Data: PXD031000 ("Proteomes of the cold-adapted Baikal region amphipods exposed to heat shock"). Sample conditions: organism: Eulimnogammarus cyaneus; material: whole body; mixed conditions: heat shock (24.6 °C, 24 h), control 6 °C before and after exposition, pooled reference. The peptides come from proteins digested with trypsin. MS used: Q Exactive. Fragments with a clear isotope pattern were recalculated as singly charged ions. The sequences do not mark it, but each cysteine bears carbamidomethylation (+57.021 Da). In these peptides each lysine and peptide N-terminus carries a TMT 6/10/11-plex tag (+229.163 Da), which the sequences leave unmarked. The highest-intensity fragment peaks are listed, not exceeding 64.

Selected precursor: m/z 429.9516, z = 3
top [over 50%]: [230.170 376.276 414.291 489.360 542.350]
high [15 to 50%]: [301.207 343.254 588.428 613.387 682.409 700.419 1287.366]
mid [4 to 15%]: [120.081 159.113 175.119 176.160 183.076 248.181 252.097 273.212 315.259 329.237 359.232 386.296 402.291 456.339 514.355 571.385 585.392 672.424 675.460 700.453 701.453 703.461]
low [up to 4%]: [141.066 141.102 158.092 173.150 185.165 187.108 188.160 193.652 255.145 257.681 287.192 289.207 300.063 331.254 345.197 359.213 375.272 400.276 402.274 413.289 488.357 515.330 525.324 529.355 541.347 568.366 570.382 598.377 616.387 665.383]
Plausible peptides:
#1 ALQASVLK: probable, 95%
Modifications: only the fixed ones | Elemental formula: C53[13C]8H108N12[15N]2O15 | Monoisotopic mass: 1286.8328 Da | Mass error: +0.2 ppm | Intensity explained: 73% | Bond coverage: 7 of 7 | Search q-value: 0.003 | Order not fixed by the main ion series: none
Fragment matches: 159.113 -> internal-SV-CO, 187.108 -> internal-SV, 230.170 -> cleaved tag, 273.212 -> a1, 301.207 -> b1, 376.276 -> y1, 386.296 -> a2, 414.291 -> b2, 489.360 -> y2, 514.355 -> a3, 525.324 -> b3-NH3, 542.350 -> b3, 585.392 -> a4, 588.428 -> y3, 613.387 -> b4, 672.424 -> a5, 675.460 -> y4, 682.409 -> b5-H2O, 700.419 -> b5